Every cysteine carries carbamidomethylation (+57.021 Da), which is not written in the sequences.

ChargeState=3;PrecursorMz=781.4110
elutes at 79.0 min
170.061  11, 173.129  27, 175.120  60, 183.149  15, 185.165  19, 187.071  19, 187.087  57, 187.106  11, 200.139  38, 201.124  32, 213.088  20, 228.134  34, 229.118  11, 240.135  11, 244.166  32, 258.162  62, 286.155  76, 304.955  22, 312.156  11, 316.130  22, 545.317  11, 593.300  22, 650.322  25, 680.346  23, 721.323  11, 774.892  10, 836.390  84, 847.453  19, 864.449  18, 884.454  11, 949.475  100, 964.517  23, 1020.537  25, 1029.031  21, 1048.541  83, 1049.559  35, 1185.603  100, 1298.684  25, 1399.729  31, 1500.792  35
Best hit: VWESINLTTLHVIGEAEFQR 99%
Elemental formula: C106H164N28O32
Share of listed intensity explained: 74%
Bond coverage: 13 of 19
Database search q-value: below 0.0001
Species: Dreissena polymorpha
Order not fixed by the main ion series: V1-W2, S4-I5, N6-L7, G14-E15, A16-F18
What each peak is: internal SI-CO at 173.129, y1 at 175.120, internal GE at 187.071, internal IN-CO at 200.139, internal SI at 201.124, internal IN at 228.134, a2 at 258.162, b2 at 286.155, internal WE at 316.130, y10^2+ at 593.300, y5 at 650.322, y7 at 836.390, y15^2+ at 864.449, y8 at 949.475, y17^2+ at 964.517, b18^2+ at 1020.537, y18^2+ at 1029.031, y9 at 1048.541, y10 at 1185.603, y11 at 1298.684, y12 at 1399.729, y13 at 1500.792

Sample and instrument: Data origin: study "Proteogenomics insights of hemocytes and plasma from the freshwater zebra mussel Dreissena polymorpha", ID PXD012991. Sample source (organism): Dreissena polymorpha. Digestion protease: trypsin. Acquisition instrument: Q Exactive.